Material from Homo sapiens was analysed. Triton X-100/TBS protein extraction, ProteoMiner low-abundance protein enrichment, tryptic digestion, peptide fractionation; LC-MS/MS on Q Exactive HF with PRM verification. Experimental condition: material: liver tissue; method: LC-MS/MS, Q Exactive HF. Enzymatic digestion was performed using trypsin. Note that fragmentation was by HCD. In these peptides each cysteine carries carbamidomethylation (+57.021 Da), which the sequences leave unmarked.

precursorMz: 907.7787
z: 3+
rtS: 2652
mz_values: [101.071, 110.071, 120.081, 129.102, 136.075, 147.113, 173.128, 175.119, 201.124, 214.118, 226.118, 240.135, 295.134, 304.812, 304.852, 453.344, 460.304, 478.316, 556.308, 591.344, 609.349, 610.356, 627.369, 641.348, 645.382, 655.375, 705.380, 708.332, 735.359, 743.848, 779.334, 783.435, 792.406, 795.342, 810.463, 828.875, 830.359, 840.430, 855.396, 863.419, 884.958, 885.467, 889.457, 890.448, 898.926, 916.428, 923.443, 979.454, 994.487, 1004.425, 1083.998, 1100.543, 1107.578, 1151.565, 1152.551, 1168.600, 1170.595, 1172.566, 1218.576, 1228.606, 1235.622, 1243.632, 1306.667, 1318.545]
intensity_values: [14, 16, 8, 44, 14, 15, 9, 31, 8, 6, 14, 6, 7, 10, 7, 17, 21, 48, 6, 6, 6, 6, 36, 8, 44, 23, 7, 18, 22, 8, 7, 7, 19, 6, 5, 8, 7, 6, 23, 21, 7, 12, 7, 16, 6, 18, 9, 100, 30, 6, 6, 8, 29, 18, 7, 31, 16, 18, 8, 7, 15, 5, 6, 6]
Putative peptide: KENALVQM[Oxidation]ADGNQAQLAMSHLNGHK [0.90]
Modifications: oxidation on M8
Elemental formula: C112H185N37O38S2
Mass error: +0.7 ppm
From protein: Polypyrimidine tract-binding protein 1 (PTBP1, P26599)
Protein positions: 400-424
Observed mass: 2720.314 Da
Residues the ladder does not order: K1-L5, M8-Q13, H20-H24
Labelled peaks: y1-H2O 129.102; y9 994.487; y10 1107.578; b6 655.375; y7 792.406; b13²⁺ 708.332; immonium H 110.071; y1 147.113; y11 1235.622; immonium Q 101.071; y8 923.443; b14²⁺ 743.848; y6 705.380; b7 783.435; y12 1306.667; b5 556.308; b2-H2O 240.135